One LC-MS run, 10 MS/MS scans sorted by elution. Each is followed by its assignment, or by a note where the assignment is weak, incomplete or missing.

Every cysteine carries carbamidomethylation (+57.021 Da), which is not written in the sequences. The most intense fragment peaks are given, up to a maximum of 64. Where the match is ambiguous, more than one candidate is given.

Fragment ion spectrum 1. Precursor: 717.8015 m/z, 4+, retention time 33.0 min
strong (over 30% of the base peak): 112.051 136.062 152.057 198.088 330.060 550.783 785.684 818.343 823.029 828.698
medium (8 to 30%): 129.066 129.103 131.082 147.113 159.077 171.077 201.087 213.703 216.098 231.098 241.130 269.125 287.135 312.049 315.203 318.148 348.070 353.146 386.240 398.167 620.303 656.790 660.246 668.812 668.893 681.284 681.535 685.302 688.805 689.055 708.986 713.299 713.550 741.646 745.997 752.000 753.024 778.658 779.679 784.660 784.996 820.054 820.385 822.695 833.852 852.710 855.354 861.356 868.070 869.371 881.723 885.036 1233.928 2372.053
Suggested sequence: AGSAETESATKAS(ph)TDNS(ph)PSSKAEDAPAK 50%; or AGSAETESATKAST(ph)DNS(ph)PSSKAEDAPAK 20%; or AGSAETESATKAS(ph)T(ph)DNSPSSKAEDAPAK 10%
Positional isomers that this scan does not fully resolve.
Matched peaks (top candidate): b2 (129.066), y1-H2O (129.103), y1 (147.113), b3-H2O (198.088), b3 (216.098), b4-H2O (269.125), b4 (287.135), y3 (315.203), y4 (386.240), b5-H2O (398.167), y11^2+ (550.783), p-H2O^4+ (713.299), p-NH3^4+ (713.550), y21^3+ (741.646), y22^3+ (784.660), y22^3+ isotope (784.996), y23^3+ (818.343), y16-H3PO4^2+ (833.852), y24^3+ (861.356), y17-H3PO4^2+ (869.371), y25^3+ (885.036)

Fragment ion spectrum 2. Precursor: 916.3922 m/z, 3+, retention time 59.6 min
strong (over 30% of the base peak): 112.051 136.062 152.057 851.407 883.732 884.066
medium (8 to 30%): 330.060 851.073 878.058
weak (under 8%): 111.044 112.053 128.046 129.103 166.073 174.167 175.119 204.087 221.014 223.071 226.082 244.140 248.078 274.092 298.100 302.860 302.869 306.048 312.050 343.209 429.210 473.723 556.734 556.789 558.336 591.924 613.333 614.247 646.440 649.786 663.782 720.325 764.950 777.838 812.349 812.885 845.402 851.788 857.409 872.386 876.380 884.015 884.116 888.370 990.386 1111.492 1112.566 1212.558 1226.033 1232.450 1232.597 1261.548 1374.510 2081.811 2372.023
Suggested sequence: KANDESNEHSDVIDS(ph)QELSKVS(ph)R 85%; or KANDESNEHSDVIDS(ph)QELS(ph)KVSR 5%
Positional isomers that this scan does not fully resolve.
Precursor error: +2.3 ppm | Explained intensity: 36%
Matched peaks (top candidate): y1 (175.119), y2-H3PO4 (244.140), y3-H3PO4 (343.209), b4 (429.210), b10^2+ (556.734), y5-H3PO4 (558.336), b11^2+ (614.247), b12^2+ (663.782), b13^2+ (720.325), b14^2+ (777.838), b15-H3PO4^2+ (812.349), y14-H3PO4^2+ (812.885), b16-H3PO4^2+ (876.380), p-H3PO4^3+ (883.732), p-H3PO4^3+ isotope (884.066), b8 (888.370)

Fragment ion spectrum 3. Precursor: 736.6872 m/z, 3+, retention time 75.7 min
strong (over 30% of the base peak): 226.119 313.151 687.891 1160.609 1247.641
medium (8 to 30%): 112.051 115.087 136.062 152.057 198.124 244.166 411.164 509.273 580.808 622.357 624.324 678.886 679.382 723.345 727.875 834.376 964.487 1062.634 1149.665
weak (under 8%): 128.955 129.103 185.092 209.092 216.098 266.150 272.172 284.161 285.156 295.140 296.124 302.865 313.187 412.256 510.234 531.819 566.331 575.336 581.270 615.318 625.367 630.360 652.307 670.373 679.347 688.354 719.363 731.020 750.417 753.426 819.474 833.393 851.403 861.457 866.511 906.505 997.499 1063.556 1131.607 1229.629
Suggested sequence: no reliable match

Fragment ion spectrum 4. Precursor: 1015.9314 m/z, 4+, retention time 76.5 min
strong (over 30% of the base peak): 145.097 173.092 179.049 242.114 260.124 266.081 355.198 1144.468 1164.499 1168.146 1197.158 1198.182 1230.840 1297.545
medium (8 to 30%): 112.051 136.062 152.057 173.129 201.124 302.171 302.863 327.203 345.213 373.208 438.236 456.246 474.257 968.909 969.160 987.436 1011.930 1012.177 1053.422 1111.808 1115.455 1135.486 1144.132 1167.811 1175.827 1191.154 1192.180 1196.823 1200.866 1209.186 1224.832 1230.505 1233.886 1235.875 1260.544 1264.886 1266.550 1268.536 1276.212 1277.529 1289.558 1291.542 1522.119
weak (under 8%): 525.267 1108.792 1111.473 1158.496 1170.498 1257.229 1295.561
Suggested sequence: TASLTSAS(ph)SVDGSRPQACTHSESSEGLGQVNHTM(ox)EVSC 15%; or TASLTSASS(ph)VDGSRPQACTHSESSEGLGQVNHTM(ox)EVSC 15%; or TASLTSASSVDGS(ph)RPQACTHSESSEGLGQVNHTM(ox)EVSC 5%; or TASLTSASSVDGSRPQACTHS(ph)ESSEGLGQVNHTM(ox)EVSC 5%
Positional isomers that this scan does not fully resolve.
Matched peaks (top candidate): a2 (145.097), b2 (173.092), y1 (179.049), b3-H2O (242.114), b3 (260.124), y2 (266.081), internal SLT (302.171), a4 (345.213), b4-H2O (355.198), b4 (373.208), b5-H2O (456.246), b5 (474.257), y11 (1277.529)

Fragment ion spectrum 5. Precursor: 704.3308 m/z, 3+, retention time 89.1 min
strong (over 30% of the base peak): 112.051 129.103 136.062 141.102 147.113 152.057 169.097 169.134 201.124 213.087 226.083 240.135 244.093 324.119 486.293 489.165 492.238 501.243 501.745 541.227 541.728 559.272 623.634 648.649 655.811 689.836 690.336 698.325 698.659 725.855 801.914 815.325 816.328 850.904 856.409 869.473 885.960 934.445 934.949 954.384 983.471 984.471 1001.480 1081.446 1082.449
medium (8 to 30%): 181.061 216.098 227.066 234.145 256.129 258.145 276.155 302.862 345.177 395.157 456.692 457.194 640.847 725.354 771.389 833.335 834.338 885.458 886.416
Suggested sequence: QDPASYAPDAKPS(ph)DLQLSK 85%; or QDPASYAPDAKPSDLQLS(ph)K 5%
Positional isomers that this scan does not fully resolve.
Precursor error: +4.1 ppm | Explained intensity: 31%
Matched peaks (top candidate): y1-H2O (129.103), y1 (147.113), a2 (216.098), b2-H2O (226.083), b2-NH3 (227.066), y2 (234.145), b2 (244.093), internal PAS (256.129), b3-NH3 (324.119), b4-NH3 (395.157), y12-H3PO4^2+ (640.847), b13-H3PO4^2+ (655.811), y12^2+ (689.836), y12^2+ isotope (690.336), p-H2O^3+ (698.325), p-NH3^3+ (698.659), y13^2+ (725.354), y13^2+ isotope (725.855), y8-H3PO4 (869.473), y17-H3PO4^2+ (885.458), y17^2+ (934.445), y17^2+ isotope (934.949)

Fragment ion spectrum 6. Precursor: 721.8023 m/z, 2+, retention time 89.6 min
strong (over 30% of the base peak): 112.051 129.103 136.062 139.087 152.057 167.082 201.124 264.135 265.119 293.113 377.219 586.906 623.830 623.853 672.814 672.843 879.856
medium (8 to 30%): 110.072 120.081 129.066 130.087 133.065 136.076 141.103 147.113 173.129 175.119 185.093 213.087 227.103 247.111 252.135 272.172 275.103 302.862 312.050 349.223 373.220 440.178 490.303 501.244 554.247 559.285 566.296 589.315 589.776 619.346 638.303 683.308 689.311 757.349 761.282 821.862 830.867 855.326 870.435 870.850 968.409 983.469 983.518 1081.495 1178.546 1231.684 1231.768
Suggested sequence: S(ph)PPLLES(ph)PDATR 99%
Precursor error: +0.6 ppm | Explained intensity: 31%
Matched peaks: b2-H3PO4 (167.082), y1 (175.119), b3-H3PO4 (264.135), b4-H3PO4 (377.219), b5-H3PO4 (490.303), y5 (559.285), y11-H3PO4^2+ (589.315), y10^2+ (589.776), b6-H3PO4 (619.346), y11^2+ (638.303), p-H3PO4^2+ (672.814), y7-H3PO4 (757.349), y7 (855.326), y8-H3PO4 (870.435), y8 (968.409), y9-H3PO4 (983.518), y9 (1081.495), y10 (1178.546)

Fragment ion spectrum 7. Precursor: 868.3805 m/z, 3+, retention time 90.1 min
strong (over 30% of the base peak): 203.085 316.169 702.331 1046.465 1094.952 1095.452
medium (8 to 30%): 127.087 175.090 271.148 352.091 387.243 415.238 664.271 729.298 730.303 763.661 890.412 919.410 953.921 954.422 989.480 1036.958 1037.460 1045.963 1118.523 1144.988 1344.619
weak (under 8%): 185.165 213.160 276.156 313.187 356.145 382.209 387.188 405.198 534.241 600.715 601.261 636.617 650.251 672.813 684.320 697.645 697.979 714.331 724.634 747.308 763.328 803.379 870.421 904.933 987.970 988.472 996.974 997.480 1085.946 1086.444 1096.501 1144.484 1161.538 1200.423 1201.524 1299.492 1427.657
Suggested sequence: AMIVPSS(ph)PSKT(ph)PEEVSTPAEEEK 95%
Precursor error: +1.3 ppm | Explained intensity: 80%
Matched peaks: a2 (175.090), internal IV-CO (185.165), b2 (203.085), internal IV (213.160), y2 (276.156), internal PSK (313.187), b3 (316.169), internal PSS(ph) (352.091), internal PEE (356.145), y3-H2O (387.188), a4 (387.243), y3 (405.198), b4 (415.238), y4 (534.241), internal PSS(ph)PSK (664.271), y12^2+ (672.813), y6-H2O (684.320), y6 (702.331), y13-H3PO4^2+ (714.331), y20^3+ (763.328), y20^3+ isotope (763.661), y7 (803.379), y16-H3PO4^2+ (870.421), y8 (890.412), y16^2+ (919.410), y17-H3PO4^2+ (953.921), y17-H3PO4^2+ isotope (954.422), y9 (989.480), y19-H3PO4^2+ (1045.963), y19-H3PO4^2+ isotope (1046.465), y19-H2O^2+ (1085.946), y19-NH3^2+ (1086.444), y19^2+ (1094.952), y19^2+ isotope (1095.452), y10 (1118.523), y20^2+ (1144.484), y20^2+ isotope (1144.988), b11-H3PO4 (1161.538), y12 (1344.619), y13-H3PO4 (1427.657)

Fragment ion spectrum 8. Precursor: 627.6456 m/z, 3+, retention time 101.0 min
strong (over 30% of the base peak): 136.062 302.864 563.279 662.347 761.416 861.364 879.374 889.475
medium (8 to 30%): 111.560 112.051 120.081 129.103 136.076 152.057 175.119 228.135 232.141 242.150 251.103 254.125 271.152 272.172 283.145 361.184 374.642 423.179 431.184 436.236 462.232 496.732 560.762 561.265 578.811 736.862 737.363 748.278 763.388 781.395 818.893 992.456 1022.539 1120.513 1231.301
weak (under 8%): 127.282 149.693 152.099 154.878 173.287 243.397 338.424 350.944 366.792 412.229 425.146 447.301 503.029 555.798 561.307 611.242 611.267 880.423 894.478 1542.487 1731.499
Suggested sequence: NRPS(ph)SGSLIQVVTTEGR 50%; or NRPSS(ph)GSLIQVVTTEGR 45%
Positional isomers that this scan does not fully resolve.
Matched peaks (top candidate): y1 (175.119), internal QV (228.135), y2 (232.141), internal IQ (242.150), b2-NH3 (254.125), b2 (271.152), y3 (361.184), b7-H2O^2+ (374.642), b8-H2O^2+ (431.184), y8-H2O^2+ (436.236), y4 (462.232), b9^2+ (496.732), b10^2+ (560.762), b10^2+ isotope (561.265), b11-H3PO4^2+ (561.307), y5 (563.279), y6 (662.347), b7-H2O (748.278), y7 (761.416), b8-H3PO4 (781.395), b8-H2O (861.364), b8 (879.374), y8 (889.475), b9-H3PO4 (894.478), b9 (992.456), b10-H3PO4 (1022.539), b10 (1120.513)

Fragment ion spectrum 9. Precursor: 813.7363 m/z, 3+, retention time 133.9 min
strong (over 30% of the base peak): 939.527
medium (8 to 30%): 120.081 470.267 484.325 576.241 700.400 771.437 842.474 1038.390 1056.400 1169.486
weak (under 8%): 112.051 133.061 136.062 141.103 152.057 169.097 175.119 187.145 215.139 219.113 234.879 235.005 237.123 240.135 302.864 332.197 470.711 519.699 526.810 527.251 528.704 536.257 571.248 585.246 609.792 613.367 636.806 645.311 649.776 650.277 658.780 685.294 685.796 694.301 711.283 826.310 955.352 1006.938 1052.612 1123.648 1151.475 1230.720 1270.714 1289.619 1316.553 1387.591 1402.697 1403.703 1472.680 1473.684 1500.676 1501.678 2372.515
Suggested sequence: RGSS(ph)GSVDETLFALPAASEPVIR 35%; or RGS(ph)SGSVDETLFALPAASEPVIR 35%; or RGSSGS(ph)VDETLFALPAASEPVIR 30%
Positional isomers that this scan does not fully resolve.
Matched peaks (top candidate): immonium F (120.081), internal PA-CO (141.103), internal PA (169.097), y1 (175.119), internal TL-CO (187.145), internal TL (215.139), internal FA (219.113), internal PAA (240.135), internal LFA (332.197), y9^2+ (470.267), y4 (484.325), b10-H2O^2+ (519.699), y10^2+ (526.810), b10^2+ (528.704), b11-H3PO4^2+ (536.257), b11-H2O^2+ (576.241), b11^2+ (585.246), b12-H3PO4^2+ (609.792), y5 (613.367), b13-H3PO4^2+ (645.311), b12-H2O^2+ (649.776), b12^2+ (658.780), b13-H2O^2+ (685.294), b13-H2O^2+ isotope (685.796), b13^2+ (694.301), y6 (700.400), b7 (711.283), y7 (771.437), b8 (826.310), y8 (842.474), y9 (939.527), b9 (955.352), b10-H2O (1038.390), y10 (1052.612), b10 (1056.400), y11 (1123.648), b11-H2O (1151.475), b11 (1169.486), y12 (1270.714), b13-H3PO4 (1289.619), b12 (1316.553), b13 (1387.591), b14-H3PO4 (1402.697), b14-H3PO4 isotope (1403.703), a14 (1472.680), a14 isotope (1473.684), b14 (1500.676), b14 isotope (1501.678)

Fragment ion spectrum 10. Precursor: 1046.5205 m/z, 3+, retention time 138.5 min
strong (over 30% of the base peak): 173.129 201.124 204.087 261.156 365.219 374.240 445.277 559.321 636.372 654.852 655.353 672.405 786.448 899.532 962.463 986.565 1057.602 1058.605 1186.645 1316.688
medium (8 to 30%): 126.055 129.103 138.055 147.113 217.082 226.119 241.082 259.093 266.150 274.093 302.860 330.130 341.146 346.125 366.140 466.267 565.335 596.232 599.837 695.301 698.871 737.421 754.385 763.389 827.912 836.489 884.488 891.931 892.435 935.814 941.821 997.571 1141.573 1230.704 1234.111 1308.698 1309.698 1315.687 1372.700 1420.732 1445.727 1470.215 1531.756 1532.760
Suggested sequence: TVPPAVTGITFLS(ph)GGQSEEEASINLNAINK 60%; or TVPPAVTGIT(ph)FLSGGQSEEEASINLNAINK 30%; or TVPPAVTGITFLSGGQS(ph)EEEASINLNAINK 5%
Positional isomers that this scan does not fully resolve.
Matched peaks (top candidate): y1-H2O (129.103), y1 (147.113), a2 (173.129), b2 (201.124), internal SE (217.082), internal EE-H2O (241.082), internal EE (259.093), y2 (261.156), internal PPA (266.150), internal EEA (330.130), internal SEE (346.125), internal VPPA (365.219), y3 (374.240), y4 (445.277), b5 (466.267), y5 (559.321), b6 (565.335), y6 (672.405), y7 (786.448), b9 (836.489), y8 (899.532), y9 (986.565), y10 (1057.602), y10 isotope (1058.605), y11 (1186.645), y12 (1315.687), y12 isotope (1316.688), y14 (1531.756), y14 isotope (1532.760)

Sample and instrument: Organism(s): Homo sapiens. Experimental condition: material: brain tissue, entorhinal cortex; clinical group: Alzheimer's disease (Braak stage III-IV); extract: Fe(III)-IMAC phosphopeptide enrichment. Proteins were digested with trypsin. For these measurements the instrument was Q Exactive HF and fragmentation was done by HCD.